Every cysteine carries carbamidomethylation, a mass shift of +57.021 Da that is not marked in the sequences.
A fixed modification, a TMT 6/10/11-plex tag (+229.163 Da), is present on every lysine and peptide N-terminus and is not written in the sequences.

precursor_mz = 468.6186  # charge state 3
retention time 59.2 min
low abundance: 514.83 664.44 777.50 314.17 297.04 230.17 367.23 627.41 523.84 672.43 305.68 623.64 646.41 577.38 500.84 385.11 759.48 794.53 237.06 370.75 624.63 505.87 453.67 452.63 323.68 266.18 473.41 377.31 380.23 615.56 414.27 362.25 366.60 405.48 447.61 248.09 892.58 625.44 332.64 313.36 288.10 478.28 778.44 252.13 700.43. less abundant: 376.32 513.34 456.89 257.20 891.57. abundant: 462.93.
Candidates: {"FTVSLNHK": "99%"}
Molecular formula: C59[13C]8H108N14[15N]2O16
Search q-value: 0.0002
Measured neutral mass: 1402.834 Da
Order taken from the database: F1-V3
Peak annotations: 376.32 y1 | 513.34 y2 | 257.20 y2(2+) | 627.41 y3 | 314.17 y3(2+) | 370.75 y4(2+) | 577.38 b3 | 664.44 b4 | 777.50 b5 | 891.57 b6 | 646.41 b4-18 | 759.48 b5-18 | 462.93 precursor-18(3+) | 778.44 b5 M+1 | 892.58 b6 M+1

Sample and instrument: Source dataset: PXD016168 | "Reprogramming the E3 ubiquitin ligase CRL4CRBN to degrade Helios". The sample under study is from Homo sapiens. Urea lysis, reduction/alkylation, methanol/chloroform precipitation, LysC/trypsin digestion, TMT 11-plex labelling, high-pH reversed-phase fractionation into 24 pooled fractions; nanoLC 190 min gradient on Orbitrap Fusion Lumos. Sample conditions: run type: fraction series; strain: Jurkat; material: cells; health: T-cell acute lymphoblastic leukemia cell line; time: 4 hours; tmt channels: vehicle (DMSO) x3, ALV1 1 µM, ALV2 1 µM; fraction: 9. Enzymatic digestion was performed using trypsin. Measured on Orbitrap Fusion Lumos (CID). Fragment masses are of low resolution, good to about 0.5 m/z.